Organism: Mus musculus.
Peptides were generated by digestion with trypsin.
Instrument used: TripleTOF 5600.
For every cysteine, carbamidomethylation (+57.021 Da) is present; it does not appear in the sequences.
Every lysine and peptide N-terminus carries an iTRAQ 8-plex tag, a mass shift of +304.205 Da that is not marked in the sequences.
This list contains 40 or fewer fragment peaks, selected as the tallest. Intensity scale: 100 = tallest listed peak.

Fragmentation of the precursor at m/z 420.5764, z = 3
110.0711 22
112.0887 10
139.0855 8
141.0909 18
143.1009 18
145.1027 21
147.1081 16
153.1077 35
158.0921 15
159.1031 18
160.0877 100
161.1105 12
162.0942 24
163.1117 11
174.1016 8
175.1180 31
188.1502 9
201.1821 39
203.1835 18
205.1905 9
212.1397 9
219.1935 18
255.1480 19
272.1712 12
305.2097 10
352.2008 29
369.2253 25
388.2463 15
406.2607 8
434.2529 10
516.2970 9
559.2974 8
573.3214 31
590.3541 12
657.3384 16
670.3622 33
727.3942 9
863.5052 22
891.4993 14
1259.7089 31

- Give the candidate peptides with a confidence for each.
  ERPGFPPR
Posterior probability: 99%

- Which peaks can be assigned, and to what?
  158.09 = y(1)-NH3; 175.12 = y(1); 255.15 = y(2)-NH3; 272.17 = y(2); 305.21 = tag ion; 352.20 = y(3)-NH3; 369.23 = y(3); 406.26 = a(1); 434.25 = b(1); 516.30 = y(4); 573.32 = y(5); 590.35 = b(2); 670.36 = y(6); 727.39 = b(4)-NH3; 863.51 = a(5); 891.50 = b(5); 1259.71 = precursor

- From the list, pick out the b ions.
  b1, b2 and b5.

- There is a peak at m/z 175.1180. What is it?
  mz=175.1180; ion=y(1); description=the last residue (R), charge 1+

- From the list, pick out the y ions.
  y1, y2, y3, y4, y5 and y6.